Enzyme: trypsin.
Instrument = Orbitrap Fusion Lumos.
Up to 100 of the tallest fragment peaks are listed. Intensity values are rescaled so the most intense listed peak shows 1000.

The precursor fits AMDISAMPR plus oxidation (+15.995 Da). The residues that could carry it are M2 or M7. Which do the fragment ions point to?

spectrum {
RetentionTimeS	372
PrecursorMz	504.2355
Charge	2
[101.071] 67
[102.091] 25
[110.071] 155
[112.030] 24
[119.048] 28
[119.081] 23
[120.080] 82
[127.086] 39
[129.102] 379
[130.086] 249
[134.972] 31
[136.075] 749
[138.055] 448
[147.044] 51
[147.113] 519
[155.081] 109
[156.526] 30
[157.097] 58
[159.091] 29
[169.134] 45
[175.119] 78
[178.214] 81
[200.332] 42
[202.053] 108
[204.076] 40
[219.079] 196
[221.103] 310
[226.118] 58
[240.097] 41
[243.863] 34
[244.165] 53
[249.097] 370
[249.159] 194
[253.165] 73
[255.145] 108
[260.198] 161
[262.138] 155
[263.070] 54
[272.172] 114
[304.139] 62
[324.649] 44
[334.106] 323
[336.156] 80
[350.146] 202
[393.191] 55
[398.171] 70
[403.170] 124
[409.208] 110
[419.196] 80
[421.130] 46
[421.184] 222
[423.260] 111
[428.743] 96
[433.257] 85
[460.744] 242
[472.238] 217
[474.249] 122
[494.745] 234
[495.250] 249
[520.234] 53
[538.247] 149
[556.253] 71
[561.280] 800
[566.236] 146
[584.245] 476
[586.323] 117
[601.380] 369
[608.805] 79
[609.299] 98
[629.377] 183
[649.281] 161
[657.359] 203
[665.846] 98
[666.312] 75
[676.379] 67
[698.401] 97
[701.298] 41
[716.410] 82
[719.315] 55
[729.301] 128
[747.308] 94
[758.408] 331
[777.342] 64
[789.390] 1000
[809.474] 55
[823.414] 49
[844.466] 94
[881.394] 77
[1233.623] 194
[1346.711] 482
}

A modification at M2 accounts for b3 at 334.106, y5 at 561.280 and y7 at 789.390, whereas one at M7 does not. The site turns out to be M2: AM(ox)DISAMPR.

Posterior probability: 0.99
Labelled peaks:
  789.390 y7
  561.280 y5
  334.106 b3
  472.238 prec-CH4SO^2
  219.079 b2
  474.249 y4
  272.172 y2
  155.081 b2-CH4SO
  255.145 y2-NH3
  175.119 y1